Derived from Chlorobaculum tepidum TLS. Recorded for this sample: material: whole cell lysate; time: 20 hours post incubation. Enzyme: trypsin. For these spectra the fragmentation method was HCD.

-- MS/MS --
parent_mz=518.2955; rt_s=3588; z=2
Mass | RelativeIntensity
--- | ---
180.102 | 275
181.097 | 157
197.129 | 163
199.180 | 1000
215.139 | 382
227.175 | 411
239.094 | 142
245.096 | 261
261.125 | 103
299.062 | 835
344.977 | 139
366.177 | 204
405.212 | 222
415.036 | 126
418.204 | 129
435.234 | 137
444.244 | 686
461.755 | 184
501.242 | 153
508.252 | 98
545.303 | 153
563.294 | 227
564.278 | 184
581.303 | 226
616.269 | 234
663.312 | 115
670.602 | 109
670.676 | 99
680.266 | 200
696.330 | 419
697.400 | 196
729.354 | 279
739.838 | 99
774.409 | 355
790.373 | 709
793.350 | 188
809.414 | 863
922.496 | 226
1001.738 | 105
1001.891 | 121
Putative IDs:
#1 ILIDHPAEK: 99%
Mods: none
Precursor mass error: +0.4 ppm
Source protein: Bacteriochlorophyll synthase, 34 kDa subunit (bchG, H2VFJ6)
Protein positions: 297-305
Taxon: Chlorobaculum tepidum
Order not fixed by the main ion series: P6-K9
Fragment matches: 199.18: a2; 809.41: y7; 444.24: y4; 696.33: y6; 227.18: b2; 563.29: y5-H2O; 581.30: y5; 922.50: y8; 405.21: y7++; 366.18: internal IDH; 564.28: y5-NH3; 461.76: y8++